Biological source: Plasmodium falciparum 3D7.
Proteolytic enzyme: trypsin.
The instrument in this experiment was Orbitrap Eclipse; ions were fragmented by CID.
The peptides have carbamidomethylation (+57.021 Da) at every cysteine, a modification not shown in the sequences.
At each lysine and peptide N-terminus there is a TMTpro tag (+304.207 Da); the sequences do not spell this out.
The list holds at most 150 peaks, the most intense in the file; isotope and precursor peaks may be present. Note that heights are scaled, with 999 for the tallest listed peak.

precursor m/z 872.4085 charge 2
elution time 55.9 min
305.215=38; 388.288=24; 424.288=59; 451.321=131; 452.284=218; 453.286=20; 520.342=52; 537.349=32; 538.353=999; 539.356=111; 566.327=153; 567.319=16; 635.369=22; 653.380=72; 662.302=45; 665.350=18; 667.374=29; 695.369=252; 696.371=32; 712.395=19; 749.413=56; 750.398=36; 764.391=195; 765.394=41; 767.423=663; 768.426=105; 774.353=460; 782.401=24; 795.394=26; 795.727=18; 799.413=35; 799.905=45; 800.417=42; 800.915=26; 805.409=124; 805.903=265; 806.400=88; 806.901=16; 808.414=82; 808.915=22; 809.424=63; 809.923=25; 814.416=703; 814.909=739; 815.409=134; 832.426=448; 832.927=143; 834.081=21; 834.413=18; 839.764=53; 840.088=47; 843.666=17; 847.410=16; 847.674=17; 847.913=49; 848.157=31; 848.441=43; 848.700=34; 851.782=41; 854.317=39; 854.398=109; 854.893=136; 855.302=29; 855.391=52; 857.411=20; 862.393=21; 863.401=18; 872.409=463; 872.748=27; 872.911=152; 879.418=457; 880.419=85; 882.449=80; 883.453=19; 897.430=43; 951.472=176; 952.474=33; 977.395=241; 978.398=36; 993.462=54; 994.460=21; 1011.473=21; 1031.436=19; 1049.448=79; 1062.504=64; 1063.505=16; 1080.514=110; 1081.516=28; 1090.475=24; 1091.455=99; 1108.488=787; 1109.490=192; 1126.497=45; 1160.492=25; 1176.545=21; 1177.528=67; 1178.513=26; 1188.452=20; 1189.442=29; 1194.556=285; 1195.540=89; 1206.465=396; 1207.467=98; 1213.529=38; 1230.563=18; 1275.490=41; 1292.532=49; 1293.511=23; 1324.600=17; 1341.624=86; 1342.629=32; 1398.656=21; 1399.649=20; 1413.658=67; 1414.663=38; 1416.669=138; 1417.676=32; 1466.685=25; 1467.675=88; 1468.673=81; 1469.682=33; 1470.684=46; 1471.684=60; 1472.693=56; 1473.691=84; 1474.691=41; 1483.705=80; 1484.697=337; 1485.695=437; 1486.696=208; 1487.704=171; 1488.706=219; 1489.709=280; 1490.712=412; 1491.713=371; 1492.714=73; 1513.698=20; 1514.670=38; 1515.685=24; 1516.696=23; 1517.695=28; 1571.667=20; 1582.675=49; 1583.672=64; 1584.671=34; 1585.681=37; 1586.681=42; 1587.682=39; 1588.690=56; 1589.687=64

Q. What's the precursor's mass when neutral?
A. Evaluating 2 × (m/z − 1.00728) gives 1742.802 Da.

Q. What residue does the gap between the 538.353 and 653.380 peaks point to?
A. Difference 115.027, in line with aspartate (D) (residue mass 115.027).

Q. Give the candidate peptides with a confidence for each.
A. FNES(ph)DNDSK
Confidence in the match: very strong

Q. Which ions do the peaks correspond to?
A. y1+ (451.321) | y2+ (538.353) | y3+ (653.380) | y4+ (767.423) | y5+ (882.449) | y6+ (1049.448) | y8+ (1292.532) | b1+ (452.284) | b2+ (566.327) | b3+ (695.369) | b5+ (977.395) | b7+ (1206.465) | y2-H2O+ (520.342) | y3-H2O+ (635.369) | y4-H2O+ (749.413) | y4-NH3+ (750.398) | y6-H3PO4+ (951.472) | y6-H2O+ (1031.436) | y7-H3PO4+ (1080.514) | y8-H3PO4+ (1194.556) | b4-H3PO4+ (764.391) | b5-H3PO4+ (879.418) | b6-H3PO4+ (993.462) | b7-H3PO4+ (1108.488) | b7-H2O+ (1188.452) | b7-NH3+ (1189.442) | b8-H2O+ (1275.490) | a1+ (424.288) | a3+ (667.374) | precursor++ (872.409) | tag ion (305.215) | b1+ isotope (453.286) | y2+ isotope (539.356) | b3+ isotope (696.371) | b4-H3PO4+ isotope (765.394) | y4+ isotope (768.426) | precursor++ isotope (872.911) | b5-H3PO4+ isotope (880.419) | y5+ isotope (883.453) | y6-H3PO4+ isotope (952.474) | b5+ isotope (978.398) | b6-H3PO4+ isotope (994.460) | y7-H3PO4+ isotope (1081.516) | b7-H3PO4+ isotope (1109.490) | b7+ isotope (1207.467)

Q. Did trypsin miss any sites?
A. None present.

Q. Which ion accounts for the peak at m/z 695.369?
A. The annotation at m/z 695.369 is b3+, which stands for the first 3 residues (FNE), charge 1+.

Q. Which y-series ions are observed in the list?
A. y1, y2, y3, y4, y5, y6 and y8.

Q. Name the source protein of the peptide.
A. U4/U6.U5 tri-snRNP-associated protein 2, putative (PF3D7_1317000, Q8I6Z8), residues 410 to 418.